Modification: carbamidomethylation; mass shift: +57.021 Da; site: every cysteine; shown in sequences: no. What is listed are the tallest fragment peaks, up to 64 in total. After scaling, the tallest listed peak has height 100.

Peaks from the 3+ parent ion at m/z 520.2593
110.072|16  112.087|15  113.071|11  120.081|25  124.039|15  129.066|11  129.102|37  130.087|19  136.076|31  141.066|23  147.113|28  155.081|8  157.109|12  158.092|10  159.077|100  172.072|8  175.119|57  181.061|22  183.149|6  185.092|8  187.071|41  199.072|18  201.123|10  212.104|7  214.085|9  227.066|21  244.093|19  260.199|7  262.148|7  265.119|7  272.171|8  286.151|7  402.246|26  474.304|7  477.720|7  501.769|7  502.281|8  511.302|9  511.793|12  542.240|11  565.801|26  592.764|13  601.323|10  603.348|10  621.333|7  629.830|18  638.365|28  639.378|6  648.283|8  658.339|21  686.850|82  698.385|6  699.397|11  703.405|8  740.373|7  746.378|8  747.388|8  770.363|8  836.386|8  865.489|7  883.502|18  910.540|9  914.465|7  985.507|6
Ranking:
* DAGGGAGAAGRDELVSR [very strong, 99%]
Chemical formula: C61H103N23O25
Theoretical neutral mass: 1557.7495 Da
Explained intensity: 45%
Protein's organism: Homo sapiens
Neutral mass: 1557.756 Da
Order not fixed by the main ion series: D1-A2, G7-A8, A9-D12, L14-V15
Fragment matches: 112.087 [imm. R-NH3] | 129.066 [int(AG)] | 157.109 [y1-H2O] | 158.092 [y1-NH3] | 159.077 [a2] | 172.072 [int(GGG)] | 175.119 [y1] | 187.071 [b2] | 244.093 [b3] | 262.148 [y2] | 474.304 [y4] | 501.769 [y9++] | 565.801 [y11++] | 601.323 [y12++] | 603.348 [y5] | 629.830 [y13++] | 658.339 [y14++] | 686.850 [y15++] | 914.465 [y8-NH3] | 985.507 [y9-NH3]

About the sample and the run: Taxonomy: Homo sapiens. Recorded for this sample: material: cell line; strain: HEYA8. The peptides come from proteins digested with trypsin. The experiment used HCD for fragmentation.